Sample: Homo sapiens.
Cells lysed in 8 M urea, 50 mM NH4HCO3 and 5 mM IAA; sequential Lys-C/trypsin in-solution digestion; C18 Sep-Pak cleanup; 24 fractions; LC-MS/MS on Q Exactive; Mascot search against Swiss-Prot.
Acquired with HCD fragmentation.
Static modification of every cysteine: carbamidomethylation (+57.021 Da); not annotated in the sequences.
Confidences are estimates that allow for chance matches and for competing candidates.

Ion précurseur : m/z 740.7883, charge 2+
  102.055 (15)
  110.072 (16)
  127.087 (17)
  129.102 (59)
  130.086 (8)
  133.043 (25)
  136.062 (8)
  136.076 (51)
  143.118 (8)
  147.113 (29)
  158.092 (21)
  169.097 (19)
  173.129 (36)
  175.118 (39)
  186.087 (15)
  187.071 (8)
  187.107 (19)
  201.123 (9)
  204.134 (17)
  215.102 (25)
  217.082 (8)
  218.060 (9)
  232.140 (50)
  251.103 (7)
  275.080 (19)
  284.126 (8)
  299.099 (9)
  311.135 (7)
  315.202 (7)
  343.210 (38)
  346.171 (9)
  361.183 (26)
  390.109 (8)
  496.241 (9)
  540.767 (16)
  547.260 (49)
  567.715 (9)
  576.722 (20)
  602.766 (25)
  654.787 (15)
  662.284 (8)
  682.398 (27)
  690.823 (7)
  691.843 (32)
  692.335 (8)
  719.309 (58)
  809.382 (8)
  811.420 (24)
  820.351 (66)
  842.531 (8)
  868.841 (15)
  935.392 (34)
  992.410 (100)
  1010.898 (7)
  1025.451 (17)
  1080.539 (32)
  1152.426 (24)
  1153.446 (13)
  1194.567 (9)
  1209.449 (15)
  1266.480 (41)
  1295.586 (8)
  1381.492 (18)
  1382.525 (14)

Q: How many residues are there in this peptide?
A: Residues: 14.

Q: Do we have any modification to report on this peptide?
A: No, none.

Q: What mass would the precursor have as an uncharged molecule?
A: That works out to 1479.562 Da: (m/z − 1.00728) × 2.

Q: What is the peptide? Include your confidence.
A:
1. VDGGCGDTGDWEGR (confidence 0.99)

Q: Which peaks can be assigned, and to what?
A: y9 = 992.410 | y7 = 820.351 | y6 = 719.309 | y2 = 232.140 | y4 = 547.260 | y12 = 1266.480 | y1 = 175.118 | y8 = 935.392 | y3 = 361.183 | b2 = 215.102 | imm(C(cam)) = 133.043 | y10 = 1152.426 | y1-NH3 = 158.092 | y10^2+ = 576.722 | internal GGC = 275.080 | a2 = 187.107 | y13 = 1381.492 | imm(E) = 102.055 | y11 = 1209.449 | y10-H2O^2+ = 567.715 | internal GC = 218.060 | internal DGGC = 390.109 | y5 = 662.284 | internal EG = 187.071 | internal DT = 217.082 | b4-H2O = 311.135

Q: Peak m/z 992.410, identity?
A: The annotation at m/z 992.410 is y9, which stands for the last 9 residues (GDTGDWEGR), charge 1+.

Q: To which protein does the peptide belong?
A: NEDD8-activating enzyme E1 catalytic subunit (UBA3, Q8TBC4), residues 24 to 37.

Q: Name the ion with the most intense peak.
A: The m/z 992.410 peak is y9, meaning the last 9 residues (GDTGDWEGR), charge 1+.

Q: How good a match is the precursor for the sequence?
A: The theoretical m/z is 740.7915, which gives an error of -4.3 ppm.